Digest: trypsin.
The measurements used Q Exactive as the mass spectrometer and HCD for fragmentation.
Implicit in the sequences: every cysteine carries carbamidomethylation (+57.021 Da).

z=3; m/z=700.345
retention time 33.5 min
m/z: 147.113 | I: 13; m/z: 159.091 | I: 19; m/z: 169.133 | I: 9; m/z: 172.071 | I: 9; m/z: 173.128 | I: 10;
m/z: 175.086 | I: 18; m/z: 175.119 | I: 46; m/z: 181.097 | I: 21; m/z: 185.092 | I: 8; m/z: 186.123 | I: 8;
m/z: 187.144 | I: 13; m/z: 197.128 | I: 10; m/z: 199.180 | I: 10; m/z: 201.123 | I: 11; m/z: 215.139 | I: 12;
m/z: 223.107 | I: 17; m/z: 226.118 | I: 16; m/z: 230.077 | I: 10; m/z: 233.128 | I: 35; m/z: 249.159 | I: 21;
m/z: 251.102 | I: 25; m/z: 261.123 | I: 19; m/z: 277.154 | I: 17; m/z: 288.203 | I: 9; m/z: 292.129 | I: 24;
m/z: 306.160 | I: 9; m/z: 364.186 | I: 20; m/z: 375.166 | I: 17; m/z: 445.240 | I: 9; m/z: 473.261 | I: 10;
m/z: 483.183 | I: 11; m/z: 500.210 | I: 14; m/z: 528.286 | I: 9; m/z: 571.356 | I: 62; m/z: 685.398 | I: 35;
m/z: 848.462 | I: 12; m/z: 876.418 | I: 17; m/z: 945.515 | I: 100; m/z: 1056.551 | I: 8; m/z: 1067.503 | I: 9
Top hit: GNDNVSYLYQPYNPSVLR
Match confidence: 90%
Modified residues: none
Formula: C94H139N25O30
Theoretical neutral mass: 2098.0120 Da
Matched intensity: 74%
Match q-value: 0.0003
Stretches of unproven order: G1-N2, D3-V5, S6-Q10, P14-V16
Peak assignments:
- 172.071: b2
- 175.119: y1
- 185.092: internal-PS
- 223.107: internal-SY-CO
- 226.118: internal-QP
- 230.077: internal-ND
- 233.128: internal-PY-CO
- 249.159: internal-YL-CO
- 251.102: internal-SY
- 261.123: internal-PY
- 277.154: internal-YL
- 288.203: y2
- 292.129: internal-YQ
- 364.186: internal-SYL
- 375.166: internal-PYN
- 473.261: y8^2+
- 483.183: b5-NH3
- 500.210: b5
- 528.286: y9-H2O^2+
- 571.356: y5
- 685.398: y6
- 848.462: y7
- 945.515: y8
- 1056.551: y9-NH3